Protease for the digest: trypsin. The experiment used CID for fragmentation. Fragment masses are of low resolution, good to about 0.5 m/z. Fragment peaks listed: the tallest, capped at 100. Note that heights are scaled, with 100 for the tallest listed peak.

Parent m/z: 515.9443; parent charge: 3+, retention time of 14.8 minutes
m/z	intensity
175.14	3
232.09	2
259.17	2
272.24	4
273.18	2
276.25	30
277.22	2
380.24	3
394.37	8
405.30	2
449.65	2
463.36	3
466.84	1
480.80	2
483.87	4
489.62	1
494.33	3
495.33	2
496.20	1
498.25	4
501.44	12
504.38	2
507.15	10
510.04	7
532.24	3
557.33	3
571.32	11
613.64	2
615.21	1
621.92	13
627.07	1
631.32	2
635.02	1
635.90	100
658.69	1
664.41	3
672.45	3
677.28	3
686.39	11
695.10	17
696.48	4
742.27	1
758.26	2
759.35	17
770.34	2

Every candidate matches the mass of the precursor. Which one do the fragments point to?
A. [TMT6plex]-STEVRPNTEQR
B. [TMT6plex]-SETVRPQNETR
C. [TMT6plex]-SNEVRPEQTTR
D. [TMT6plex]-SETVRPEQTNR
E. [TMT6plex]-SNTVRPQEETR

Answer E: [TMT6plex]-SNTVRPQEETR. Count the b and y ions that match: 6 for A, 7 for B, 5 for C, 4 for D and 13 for E.

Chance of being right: 99%
Fragment assignments:
y1 +R	175.14
y2 +T	276.25
y6	759.35
y6^2	380.24
b3 +[TMT6plex]-SNT	532.24
b5^2 +VR	394.37
b7^2 +PQ	507.15
b8^2 +E	571.32
b9^2 +E	635.90
b10^2 +T	686.39
p-H2O^3	510.04